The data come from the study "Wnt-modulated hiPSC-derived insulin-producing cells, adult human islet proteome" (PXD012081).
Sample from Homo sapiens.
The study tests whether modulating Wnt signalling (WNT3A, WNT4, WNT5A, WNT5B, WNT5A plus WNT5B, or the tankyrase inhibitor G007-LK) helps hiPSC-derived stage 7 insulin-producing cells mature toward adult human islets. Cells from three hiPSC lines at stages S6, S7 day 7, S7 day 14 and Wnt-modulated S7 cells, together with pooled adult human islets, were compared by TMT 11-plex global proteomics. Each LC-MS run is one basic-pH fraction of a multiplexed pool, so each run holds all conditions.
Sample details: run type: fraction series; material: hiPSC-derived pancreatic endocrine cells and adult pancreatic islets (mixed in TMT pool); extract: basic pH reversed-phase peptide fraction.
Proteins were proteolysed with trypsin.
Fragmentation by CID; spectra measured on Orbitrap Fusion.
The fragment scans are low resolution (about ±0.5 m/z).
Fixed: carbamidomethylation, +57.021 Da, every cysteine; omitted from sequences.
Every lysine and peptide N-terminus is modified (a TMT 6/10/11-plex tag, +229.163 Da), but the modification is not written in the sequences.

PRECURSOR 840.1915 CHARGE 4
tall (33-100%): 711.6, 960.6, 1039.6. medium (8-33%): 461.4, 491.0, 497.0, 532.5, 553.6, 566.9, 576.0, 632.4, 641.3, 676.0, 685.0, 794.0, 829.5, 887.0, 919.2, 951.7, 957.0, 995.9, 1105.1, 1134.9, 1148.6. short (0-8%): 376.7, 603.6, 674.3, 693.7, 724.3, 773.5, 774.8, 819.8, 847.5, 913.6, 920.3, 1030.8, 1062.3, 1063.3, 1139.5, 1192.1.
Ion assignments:
- y3+, 603.6
- y5+, 847.5
- y8++, 724.3
- y11++, 887.0
- y12++, 960.6
- y13++, 995.9
- y14++, 1039.6
- y15++, 1105.1
- y16++, 1148.6
- b4+, 674.3
- b5+, 773.5
- b17++, 1134.9
- b18++, 1192.1
- y12-H2O++, 951.7
- y14-H2O++, 1030.8
- y10++ or y5-H2O+, 829.5
Putative peptide: QSTQVM[+15.9949]AASMSAFDPLKN[+0.9840]QDEINK
Reliability: 60%
Other candidates: QSTQVM[+15.9949]AASMSAFDPLKNQ[+0.9840]DEINK - 15%; QSTQVM[+15.9949]AASMSAFDPLKNQDEIN[+0.9840]K - 10%
The site of the modification is ambiguous.
Protein: Protein TFG (TFG, Q92734)
Observed mass: 3356.737 Da